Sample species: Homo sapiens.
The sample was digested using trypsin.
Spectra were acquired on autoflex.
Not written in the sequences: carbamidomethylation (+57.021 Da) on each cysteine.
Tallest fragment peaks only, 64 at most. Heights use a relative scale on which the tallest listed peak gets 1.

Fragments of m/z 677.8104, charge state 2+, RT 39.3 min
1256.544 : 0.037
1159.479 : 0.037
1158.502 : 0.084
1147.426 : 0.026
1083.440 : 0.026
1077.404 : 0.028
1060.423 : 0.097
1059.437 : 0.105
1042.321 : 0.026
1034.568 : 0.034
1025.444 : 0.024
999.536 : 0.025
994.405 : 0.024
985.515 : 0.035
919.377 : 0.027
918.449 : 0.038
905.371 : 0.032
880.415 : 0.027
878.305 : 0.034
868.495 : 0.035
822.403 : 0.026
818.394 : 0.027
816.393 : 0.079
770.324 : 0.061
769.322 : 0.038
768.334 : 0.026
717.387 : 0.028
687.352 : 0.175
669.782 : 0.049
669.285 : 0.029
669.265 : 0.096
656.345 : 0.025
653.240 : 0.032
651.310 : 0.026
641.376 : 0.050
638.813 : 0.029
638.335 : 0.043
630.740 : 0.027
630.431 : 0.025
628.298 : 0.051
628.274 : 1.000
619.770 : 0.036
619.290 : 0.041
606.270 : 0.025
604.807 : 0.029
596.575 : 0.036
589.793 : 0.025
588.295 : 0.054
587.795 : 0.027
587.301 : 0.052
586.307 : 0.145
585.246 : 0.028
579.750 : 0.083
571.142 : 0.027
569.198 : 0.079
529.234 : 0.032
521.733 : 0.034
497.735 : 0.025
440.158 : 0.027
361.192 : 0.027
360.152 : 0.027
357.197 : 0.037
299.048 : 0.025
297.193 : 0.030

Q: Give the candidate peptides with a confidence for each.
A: VPVY(+79.97)ETPAGWR
Confidence in the match: 99%

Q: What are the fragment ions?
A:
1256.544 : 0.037 unknown
1159.479 : 0.037 unknown
1158.502 : 0.084 y9
1147.426 : 0.026 unknown
1083.440 : 0.026 unknown
1077.404 : 0.028 unknown
1060.423 : 0.097 unknown
1059.437 : 0.105 y8
1042.321 : 0.026 unknown
1034.568 : 0.034 unknown
1025.444 : 0.024 unknown
999.536 : 0.025 unknown
994.405 : 0.024 unknown
985.515 : 0.035 unknown
919.377 : 0.027 unknown
918.449 : 0.038 unknown
905.371 : 0.032 unknown
880.415 : 0.027 unknown
878.305 : 0.034 unknown
868.495 : 0.035 unknown
822.403 : 0.026 unknown
818.394 : 0.027 unknown
816.393 : 0.079 y7
770.324 : 0.061 unknown
769.322 : 0.038 b6
768.334 : 0.026 unknown
717.387 : 0.028 unknown
687.352 : 0.175 y6
669.782 : 0.049 unknown
669.285 : 0.029 unknown
669.265 : 0.096 unknown
656.345 : 0.025 unknown
653.240 : 0.032 unknown
651.310 : 0.026 unknown
641.376 : 0.050 unknown
638.813 : 0.029 unknown
638.335 : 0.043 unknown
630.740 : 0.027 unknown
630.431 : 0.025 unknown
628.298 : 0.051 unknown
628.274 : 1.000 y10^2
619.770 : 0.036 y10-17^2
619.290 : 0.041 unknown
606.270 : 0.025 unknown
604.807 : 0.029 unknown
596.575 : 0.036 unknown
589.793 : 0.025 unknown
588.295 : 0.054 unknown
587.795 : 0.027 unknown
587.301 : 0.052 unknown
586.307 : 0.145 y5
585.246 : 0.028 unknown
579.750 : 0.083 y9^2
571.142 : 0.027 unknown
569.198 : 0.079 int. PVY(+79.97)E
529.234 : 0.032 unknown
521.733 : 0.034 unknown
497.735 : 0.025 unknown
440.158 : 0.027 int. PVY(+79.97)
361.192 : 0.027 y2
360.152 : 0.027 unknown
357.197 : 0.037 unknown
299.048 : 0.025 unknown
297.193 : 0.030 unknown

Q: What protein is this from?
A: Phosphoglucomutase-like protein 5 (PGM5, Q15124), residues 355 to 365.